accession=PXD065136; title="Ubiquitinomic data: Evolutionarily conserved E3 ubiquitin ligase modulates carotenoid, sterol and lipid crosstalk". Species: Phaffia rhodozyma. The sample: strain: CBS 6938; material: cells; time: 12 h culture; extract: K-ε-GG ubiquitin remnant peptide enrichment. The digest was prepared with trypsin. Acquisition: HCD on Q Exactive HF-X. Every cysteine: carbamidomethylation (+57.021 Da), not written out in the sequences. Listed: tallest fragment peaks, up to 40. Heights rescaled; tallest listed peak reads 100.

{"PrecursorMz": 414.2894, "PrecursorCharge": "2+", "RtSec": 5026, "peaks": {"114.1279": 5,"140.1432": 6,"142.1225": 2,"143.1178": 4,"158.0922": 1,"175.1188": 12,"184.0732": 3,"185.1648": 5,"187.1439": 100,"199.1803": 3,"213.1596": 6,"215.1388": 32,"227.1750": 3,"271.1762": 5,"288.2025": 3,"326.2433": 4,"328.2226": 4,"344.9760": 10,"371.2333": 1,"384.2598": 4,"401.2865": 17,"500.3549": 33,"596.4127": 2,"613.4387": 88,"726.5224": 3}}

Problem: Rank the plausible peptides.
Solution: TLLVLLR (very strong)

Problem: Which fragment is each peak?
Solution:
158.09	y1-NH3
175.12	y1
185.16	internal LV-CO
187.14	a2
199.18	internal LL-CO
213.16	internal LV
215.14	b2
227.18	internal LL
271.18	y2-NH3
288.20	y2
326.24	internal LLV
328.22	b3
384.26	y3-NH3
401.29	y3
500.35	y4
596.41	y5-NH3
613.44	y5
726.52	y6

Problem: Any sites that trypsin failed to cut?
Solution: Zero missed sites.

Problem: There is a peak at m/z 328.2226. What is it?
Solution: That peak, m/z 328.2226, is b3: the first 3 residues (TLL), charge 1+.

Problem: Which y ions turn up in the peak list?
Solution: y1, y2, y3, y4, y5 and y6.

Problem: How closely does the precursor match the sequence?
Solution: The theoretical m/z is 414.2893, which gives an error of +0.3 ppm.